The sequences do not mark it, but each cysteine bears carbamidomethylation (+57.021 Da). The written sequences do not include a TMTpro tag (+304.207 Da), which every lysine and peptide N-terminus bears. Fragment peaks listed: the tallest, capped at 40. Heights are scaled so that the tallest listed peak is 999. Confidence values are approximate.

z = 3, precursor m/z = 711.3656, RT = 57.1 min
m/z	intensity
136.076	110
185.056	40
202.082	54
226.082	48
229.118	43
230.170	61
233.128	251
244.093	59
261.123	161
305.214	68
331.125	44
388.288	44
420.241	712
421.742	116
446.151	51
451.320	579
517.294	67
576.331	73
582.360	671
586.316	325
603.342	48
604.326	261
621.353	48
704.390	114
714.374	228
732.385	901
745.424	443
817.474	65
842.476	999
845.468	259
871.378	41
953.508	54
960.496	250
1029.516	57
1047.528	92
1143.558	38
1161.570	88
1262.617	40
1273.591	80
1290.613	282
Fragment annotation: y1 at 451.32, y2 at 582.36, y3 at 745.42, y4 at 842.48, y4++ at 421.74, b1 at 420.24, b2 at 517.29, b3 at 604.33, b4 at 732.39, b5 at 845.47, b6 at 960.50, b7 at 1047.53, b8 at 1161.57, b9 at 1290.61, y5-H2O at 953.51, b3-H2O at 586.32, b4-H2O at 714.37, b7-H2O at 1029.52, b8-H2O at 1143.56, b9-NH3 at 1273.59, a3 at 576.33, a4 at 704.39, a5 at 817.47, a9 at 1262.62, internal-SN at 202.08, internal-NE-H2O at 226.08, internal-ID at 229.12, internal-PY-CO at 233.13, internal-NE at 244.09, internal-PY at 261.12, internal-SNE at 331.13, internal-DSNE at 446.15, immonium Y at 136.08, whole tag at 305.21
Best hit: DPSQIDSNEPYMK - 0.99
Molecular formula: C80[13C]14H148N18[15N]4O31S; Monoisotopic mass: 2131.0753 Da; Precursor error: -0.1 ppm; Intensity explained: 96%; Bond coverage: 12 of 12; Species: Rattus norvegicus; Neutral mass: 2131.075 Da

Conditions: Taxonomy: Rattus norvegicus. Conditions of this sample: material: hippocampus; time: young adult (8 weeks old at start); tmt mix: ethanol gavage and water gavage rats; fraction: 16. Proteolysis: trypsin. Instrument for these spectra: Q Exactive HF.